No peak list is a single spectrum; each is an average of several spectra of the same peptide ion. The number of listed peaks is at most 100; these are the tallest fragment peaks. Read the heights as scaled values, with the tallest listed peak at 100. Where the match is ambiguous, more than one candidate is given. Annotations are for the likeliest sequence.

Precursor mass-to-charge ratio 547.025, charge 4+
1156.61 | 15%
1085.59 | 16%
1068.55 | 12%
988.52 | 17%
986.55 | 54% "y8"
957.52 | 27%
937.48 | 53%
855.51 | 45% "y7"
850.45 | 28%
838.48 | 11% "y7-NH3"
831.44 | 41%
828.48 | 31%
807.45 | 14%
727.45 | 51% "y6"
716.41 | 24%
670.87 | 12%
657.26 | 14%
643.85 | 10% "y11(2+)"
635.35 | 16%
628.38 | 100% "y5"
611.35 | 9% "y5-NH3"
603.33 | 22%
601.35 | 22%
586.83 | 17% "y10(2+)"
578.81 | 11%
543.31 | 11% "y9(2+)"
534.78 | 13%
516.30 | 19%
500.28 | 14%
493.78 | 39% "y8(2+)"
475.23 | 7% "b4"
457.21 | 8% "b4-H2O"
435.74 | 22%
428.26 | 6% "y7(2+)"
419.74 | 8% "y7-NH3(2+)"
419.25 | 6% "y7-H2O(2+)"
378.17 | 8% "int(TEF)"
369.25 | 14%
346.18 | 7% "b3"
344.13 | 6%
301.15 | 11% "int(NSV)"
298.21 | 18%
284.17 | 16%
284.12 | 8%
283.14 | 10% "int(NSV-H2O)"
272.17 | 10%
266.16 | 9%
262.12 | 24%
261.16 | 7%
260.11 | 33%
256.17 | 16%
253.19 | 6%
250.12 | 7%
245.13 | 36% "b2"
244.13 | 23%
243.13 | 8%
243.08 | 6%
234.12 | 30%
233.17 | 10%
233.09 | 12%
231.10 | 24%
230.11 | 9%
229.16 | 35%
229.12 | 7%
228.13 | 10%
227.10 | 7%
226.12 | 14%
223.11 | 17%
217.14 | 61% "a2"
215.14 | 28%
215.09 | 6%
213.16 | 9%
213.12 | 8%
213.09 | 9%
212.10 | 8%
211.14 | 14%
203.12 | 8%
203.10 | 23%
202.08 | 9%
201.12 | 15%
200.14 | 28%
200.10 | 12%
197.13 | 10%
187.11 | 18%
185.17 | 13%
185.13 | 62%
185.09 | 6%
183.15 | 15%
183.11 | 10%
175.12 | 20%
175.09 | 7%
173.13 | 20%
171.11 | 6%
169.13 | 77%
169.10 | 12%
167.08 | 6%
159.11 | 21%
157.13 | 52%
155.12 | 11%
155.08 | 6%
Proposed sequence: LMTEFNYNSVMQVPRVEK, probability 0.99
PTMs: none
Formula: C96H153N25O29S2
Explained intensity: 27%
Protein: Large ribosomal subunit protein uL5 (rplE, P62399)
Order taken from the database: L1-M2, F5-Y7, P14-K18

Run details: Sampled organism(s): Escherichia coli. Fragmentation technique: HCD.